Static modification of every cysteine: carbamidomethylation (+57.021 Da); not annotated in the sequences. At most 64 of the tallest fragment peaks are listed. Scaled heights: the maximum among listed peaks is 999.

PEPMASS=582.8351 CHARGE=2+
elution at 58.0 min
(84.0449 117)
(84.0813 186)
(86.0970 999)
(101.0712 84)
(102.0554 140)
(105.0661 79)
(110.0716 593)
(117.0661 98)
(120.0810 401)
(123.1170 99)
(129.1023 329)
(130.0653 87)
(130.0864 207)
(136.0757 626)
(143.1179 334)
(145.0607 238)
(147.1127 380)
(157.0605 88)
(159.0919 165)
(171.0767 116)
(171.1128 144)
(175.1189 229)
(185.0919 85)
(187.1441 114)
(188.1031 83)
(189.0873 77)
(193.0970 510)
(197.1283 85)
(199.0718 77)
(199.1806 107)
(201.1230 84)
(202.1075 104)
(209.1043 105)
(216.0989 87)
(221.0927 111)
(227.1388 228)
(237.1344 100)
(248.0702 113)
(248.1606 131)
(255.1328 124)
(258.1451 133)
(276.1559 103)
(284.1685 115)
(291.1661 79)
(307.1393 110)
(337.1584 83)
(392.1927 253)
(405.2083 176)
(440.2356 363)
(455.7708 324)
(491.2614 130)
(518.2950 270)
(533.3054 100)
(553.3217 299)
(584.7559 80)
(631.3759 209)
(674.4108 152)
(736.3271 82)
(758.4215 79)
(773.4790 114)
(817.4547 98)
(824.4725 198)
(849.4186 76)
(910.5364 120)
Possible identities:
1) (+26)-VEHVVSVLEK [moderate, 80%]
Fragment matches: 86.0970 imm L/I | 110.0716 imm H | 147.1127 y1 | 129.1023 y1-H2O | 455.7708 y8++ | 392.1927 b3 | 227.1388 a2 | 130.0864 y1-NH3 | 84.0813 imm K-NH3 | 674.4108 y6 | 102.0554 imm E | 258.1451 y2-H2O | 491.2614 b4 | 255.1328 b2 | 910.5364 y8 | 84.0449 imm E-H2O | 773.4790 y7 | 276.1559 y2 | 758.4215 b7-H2O

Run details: organism=Mus musculus. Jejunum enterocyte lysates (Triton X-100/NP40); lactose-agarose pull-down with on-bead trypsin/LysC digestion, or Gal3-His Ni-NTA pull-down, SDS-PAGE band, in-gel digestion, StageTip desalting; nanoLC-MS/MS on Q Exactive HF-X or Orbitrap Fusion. Sample details: strain: C57BL/6; material: jejunum enterocytes. Enzyme used for proteolysis: trypsin. Fragmentation mode: HCD.